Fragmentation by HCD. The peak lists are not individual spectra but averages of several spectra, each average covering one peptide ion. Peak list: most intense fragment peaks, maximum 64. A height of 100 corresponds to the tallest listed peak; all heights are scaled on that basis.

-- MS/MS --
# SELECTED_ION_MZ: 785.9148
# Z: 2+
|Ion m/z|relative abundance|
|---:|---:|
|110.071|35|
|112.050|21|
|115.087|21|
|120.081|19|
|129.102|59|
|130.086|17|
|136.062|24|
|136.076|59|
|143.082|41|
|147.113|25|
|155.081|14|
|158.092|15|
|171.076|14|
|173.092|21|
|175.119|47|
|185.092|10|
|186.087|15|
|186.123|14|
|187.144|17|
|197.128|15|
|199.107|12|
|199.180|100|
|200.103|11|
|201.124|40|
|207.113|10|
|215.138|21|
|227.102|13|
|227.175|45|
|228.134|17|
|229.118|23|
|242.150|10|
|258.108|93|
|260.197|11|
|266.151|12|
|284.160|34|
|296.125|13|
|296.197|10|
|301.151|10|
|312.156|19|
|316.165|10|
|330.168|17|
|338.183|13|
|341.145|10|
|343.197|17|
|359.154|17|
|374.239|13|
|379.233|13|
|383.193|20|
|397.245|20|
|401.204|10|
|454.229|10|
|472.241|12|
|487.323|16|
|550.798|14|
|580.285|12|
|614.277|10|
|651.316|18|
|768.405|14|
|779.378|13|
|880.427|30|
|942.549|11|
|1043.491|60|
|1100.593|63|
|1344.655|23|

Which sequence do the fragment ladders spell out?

For precursor m/z 785.9148 and charge 2+: neutral mass 1569.815 Da.

Stepping through the y ions from the C-terminus, beginning from water plus a proton (19.018):
y1 175.119: +156.101 = R
y2 338.183: +163.064 = Y
y4 580.285: +242.102 = perhaps N + Q (order unknown)
y5 651.316: +71.031 = A
y6 779.378: +128.062 = Q
y7 880.427: +101.049 = T
y8 1043.491: +163.064 = Y
y(n) 1344.655: +301.164 = residues left unassigned
From the last y ion to the intact peptide (MH+): 226.17 = a gap consistent with L/I + L/I

Partial sequence: <gap 226.17><gap 301.164>YTQA<gap 242.102>YR.

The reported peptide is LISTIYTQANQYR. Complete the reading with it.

226.17: LI, 226.168 by calculation
301.164: STI, 301.164 by calculation
242.102: NQ, 242.102 by calculation
Calculated mass 1569.815 Da; observed 1569.815 Da.

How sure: 99%
Explained peaks:
Y immonium: 136.076
y1-NH3+: 158.092
y1+: 175.119
a2+: 199.180
b2+: 227.175
b3-H2O+: 296.197
int. TQA: 301.151
y2+: 338.183
b4-H2O+: 397.245
y4+: 580.285
y5+: 651.316
y6+: 779.378
y7+: 880.427
y8+: 1043.491
y11+: 1344.655